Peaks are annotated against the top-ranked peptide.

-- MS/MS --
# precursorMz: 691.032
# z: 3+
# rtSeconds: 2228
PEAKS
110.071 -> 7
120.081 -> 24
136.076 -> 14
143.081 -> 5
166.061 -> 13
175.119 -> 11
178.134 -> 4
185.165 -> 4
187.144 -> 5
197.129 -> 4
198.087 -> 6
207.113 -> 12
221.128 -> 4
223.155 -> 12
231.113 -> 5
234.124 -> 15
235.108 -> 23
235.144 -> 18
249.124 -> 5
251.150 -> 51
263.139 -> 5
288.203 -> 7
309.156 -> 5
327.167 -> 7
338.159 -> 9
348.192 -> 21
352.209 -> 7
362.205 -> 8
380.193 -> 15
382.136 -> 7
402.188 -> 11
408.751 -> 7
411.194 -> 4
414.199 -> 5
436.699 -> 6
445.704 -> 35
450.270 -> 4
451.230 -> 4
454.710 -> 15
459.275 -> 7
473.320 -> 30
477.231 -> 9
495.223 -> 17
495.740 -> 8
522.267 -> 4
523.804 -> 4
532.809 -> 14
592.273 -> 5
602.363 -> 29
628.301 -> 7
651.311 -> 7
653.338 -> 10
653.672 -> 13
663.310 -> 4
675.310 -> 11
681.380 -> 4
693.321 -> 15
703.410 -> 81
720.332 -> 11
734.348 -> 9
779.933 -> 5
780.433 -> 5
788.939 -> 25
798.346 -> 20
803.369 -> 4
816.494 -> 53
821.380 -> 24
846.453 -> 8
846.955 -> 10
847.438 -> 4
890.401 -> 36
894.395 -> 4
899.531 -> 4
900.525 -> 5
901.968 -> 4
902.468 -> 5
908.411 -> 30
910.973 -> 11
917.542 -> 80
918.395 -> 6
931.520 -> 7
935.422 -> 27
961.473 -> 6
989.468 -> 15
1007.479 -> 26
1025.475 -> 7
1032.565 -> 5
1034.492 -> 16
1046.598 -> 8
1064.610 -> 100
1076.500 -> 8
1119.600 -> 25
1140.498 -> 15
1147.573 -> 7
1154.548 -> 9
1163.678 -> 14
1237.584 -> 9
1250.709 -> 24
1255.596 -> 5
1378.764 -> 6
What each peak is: 175.119 (y1); 288.203 (y2); 473.320 (y4); 602.363 (y5); 703.410 (y6); 352.209 (y6(2+)); 816.494 (y7); 408.751 (y7(2+)); 917.542 (y8); 459.275 (y8(2+)); 1064.610 (y9); 532.809 (y9(2+)); 1163.678 (y10); 1250.709 (y11); 1378.764 (y12); 788.939 (y14(2+)); 846.453 (y15(2+)); 910.973 (y16(2+)); 653.338 (y17(3+)); 251.150 (b2); 380.193 (b3); 495.223 (b4); 592.273 (b5); 693.321 (b6); 821.380 (b7); 411.194 (b7(2+)); 908.411 (b8); 454.710 (b8(2+)); 1007.479 (b9); 1154.548 (b10); 1255.596 (b11); 628.301 (b11(2+)); 899.531 (y8-H2O); 450.270 (y8-H2O(2+)); 1046.598 (y9-H2O); 523.804 (y9-H2O(2+)); 681.380 (y12-NH3(2+)); 779.933 (y14-H2O(2+)); 780.433 (y14-NH3(2+)); 901.968 (y16-H2O(2+)); 902.468 (y16-NH3(2+)); 675.310 (b6-H2O); 338.159 (b6-H2O(2+)); 803.369 (b7-H2O); 402.188 (b7-H2O(2+)); 890.401 (b8-H2O); 445.704 (b8-H2O(2+)); 989.468 (b9-H2O); 1237.584 (b11-H2O); 223.155 (a2); 221.128 (internal FT-CO); 231.113 (internal FT-H2O); 249.124 (internal FT); 309.156 (internal PTQ-H2O); 327.167 (internal PTQ); 348.192 (internal VFT); 362.205 (internal FTL); 382.136 (internal HED); 414.199 (internal PTQS); 110.071 (imm(H)); 120.081 (imm(F)); 653.672 (y17(3+) isotope); 846.955 (y15(2+) isotope)
Best candidate: LHEDPTQSVFTLTEGKLR
ID confidence: 99%
Other candidates: none found
Elemental formula: C91H147N25O30; Monoisotopic mass: 2070.0746 Da; Explained intensity: 75%; Bonds covered: 16 of 17; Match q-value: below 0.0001; Precursor neutral mass: 2070.074 Da; Residues whose order the peaks leave open: G15-K16

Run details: Sample organism: Prevotella intermedia ATCC 25611 = DSM 20706. Sample conditions: strain: ATCC 25611. Digestion: trypsin. Analysis was carried out on Orbitrap Fusion Lumos.